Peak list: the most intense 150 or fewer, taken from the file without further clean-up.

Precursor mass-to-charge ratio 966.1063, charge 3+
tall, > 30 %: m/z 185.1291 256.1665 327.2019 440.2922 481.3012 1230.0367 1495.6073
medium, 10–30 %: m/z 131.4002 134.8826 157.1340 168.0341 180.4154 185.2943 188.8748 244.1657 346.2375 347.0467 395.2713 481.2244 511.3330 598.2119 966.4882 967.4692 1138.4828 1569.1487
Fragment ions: 244.17 (y2 +PK); 1138.48 (y9); 185.13 (b2 +LA); 256.17 (b3 +A); 440.29 (b5 +LA); 157.13 (a2); 327.20 (int. AALA)
Best match: LAALALASSENSSSTPEEC(+58.01)EEMSEKPK
Certainty: tentative
Neutral mass: 2895.297 Da

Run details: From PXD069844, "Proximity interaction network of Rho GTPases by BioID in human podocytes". In terms of species, the sample is from Homo sapiens. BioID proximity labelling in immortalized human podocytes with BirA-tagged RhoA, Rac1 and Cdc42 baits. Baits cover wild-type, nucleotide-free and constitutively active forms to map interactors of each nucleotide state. Conditions of this sample: material: immortalized podocytes, streptavidin pulldown; treatment: BioID bait Cdc42; genotype: wild type. The proteins were cleaved with trypsin. Note that the instrument was Orbitrap Fusion.